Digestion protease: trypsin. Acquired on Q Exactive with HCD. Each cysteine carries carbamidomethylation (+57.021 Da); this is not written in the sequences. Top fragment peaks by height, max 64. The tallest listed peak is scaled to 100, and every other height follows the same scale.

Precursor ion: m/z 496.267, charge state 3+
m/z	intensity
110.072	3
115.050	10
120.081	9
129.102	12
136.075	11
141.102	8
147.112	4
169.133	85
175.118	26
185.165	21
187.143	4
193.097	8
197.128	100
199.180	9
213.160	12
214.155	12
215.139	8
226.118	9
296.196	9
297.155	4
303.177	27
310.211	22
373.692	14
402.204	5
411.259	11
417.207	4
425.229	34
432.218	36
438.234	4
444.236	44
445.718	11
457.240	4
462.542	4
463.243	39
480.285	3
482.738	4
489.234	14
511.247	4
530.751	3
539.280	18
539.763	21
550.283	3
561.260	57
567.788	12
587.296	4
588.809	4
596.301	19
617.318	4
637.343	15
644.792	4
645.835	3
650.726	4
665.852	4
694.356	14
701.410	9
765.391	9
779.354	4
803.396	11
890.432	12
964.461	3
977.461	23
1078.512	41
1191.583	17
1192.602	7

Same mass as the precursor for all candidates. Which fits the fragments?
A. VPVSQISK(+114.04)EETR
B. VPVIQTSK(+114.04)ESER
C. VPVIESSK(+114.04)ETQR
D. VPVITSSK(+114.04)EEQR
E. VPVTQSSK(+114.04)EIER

VPVITSSK(+114.04)EEQR, listed as D. How many b and y ions does each candidate match? 8 for A, 9 for B, 10 for C, 18 for D and 8 for E.

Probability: 99%
Peak labels:
| m/z | ion |
|---|---|
| 169.133 | a2 |
| 175.118 | y1 |
| 185.165 | internal VI-28 |
| 187.143 | internal IT-28 |
| 197.128 | b2 |
| 213.160 | internal VI |
| 215.139 | internal IT |
| 296.196 | b3 |
| 303.177 | y2 |
| 310.211 | internal PVI |
| 402.204 | y5(2+) |
| 411.259 | internal PVIT |
| 417.207 | internal SSK(+114.04) |
| 432.218 | y3 |
| 445.718 | y6(2+) |
| 463.243 | y11(3+) |
| 489.234 | y7(2+) |
| 530.751 | y8-18(2+) |
| 539.763 | y8(2+) |
| 561.260 | y4 |
| 587.296 | y9-18(2+) |
| 596.301 | y9(2+) |
| 645.835 | y10(2+) |
| 694.356 | y11(2+) |
| 803.396 | y5 |
| 890.432 | y6 |
| 977.461 | y7 |
| 1078.512 | y8 |
| 1191.583 | y9 |